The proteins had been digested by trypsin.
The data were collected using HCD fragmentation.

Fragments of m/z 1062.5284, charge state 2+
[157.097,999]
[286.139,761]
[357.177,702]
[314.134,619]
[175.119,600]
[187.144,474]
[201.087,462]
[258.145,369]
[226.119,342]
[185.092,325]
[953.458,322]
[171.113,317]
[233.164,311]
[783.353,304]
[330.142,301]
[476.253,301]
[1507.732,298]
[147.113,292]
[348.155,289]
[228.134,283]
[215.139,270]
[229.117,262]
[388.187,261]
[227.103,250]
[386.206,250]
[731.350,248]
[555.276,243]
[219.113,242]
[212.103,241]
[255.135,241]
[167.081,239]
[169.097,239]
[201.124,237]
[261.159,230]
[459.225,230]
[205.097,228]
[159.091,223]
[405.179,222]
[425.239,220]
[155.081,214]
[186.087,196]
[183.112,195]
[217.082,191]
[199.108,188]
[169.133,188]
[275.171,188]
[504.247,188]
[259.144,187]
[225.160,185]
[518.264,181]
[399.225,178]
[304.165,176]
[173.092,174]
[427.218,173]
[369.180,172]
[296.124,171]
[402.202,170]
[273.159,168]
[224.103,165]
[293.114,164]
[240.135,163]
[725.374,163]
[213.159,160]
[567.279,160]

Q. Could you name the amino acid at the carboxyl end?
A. K, that is, lysine.

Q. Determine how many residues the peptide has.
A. It has 19 residues.

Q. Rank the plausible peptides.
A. GVEAFIPTDLQGLSEYEQK, high

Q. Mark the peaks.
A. 147.113 [y1] | 275.171 [y2] | 567.279 [y4] | 783.353 [y6] | 953.458 [y8] | 1507.732 [y13] | 157.097 [b2] | 286.139 [b3] | 357.177 [b4] | 504.247 [b5] | 386.206 [y3-H2O] | 258.145 [a3] | 476.253 [a5] | 296.124 [int PTD-H2O] | 314.134 [int PTD] | 330.142 [int EAF-H2O] | 348.155 [int EAF] | 427.218 [int IPTD] | 555.276 [int PTDLQ]

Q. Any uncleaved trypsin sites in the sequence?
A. Missed sites: 0.

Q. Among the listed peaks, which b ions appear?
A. b2, b3, b4 and b5.

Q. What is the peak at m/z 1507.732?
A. m/z 1507.732, ion y13, the last 13 residues (PTDLQGLSEYEQK), charge 1+.

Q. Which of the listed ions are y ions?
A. y1, y2, y4, y6, y8 and y13.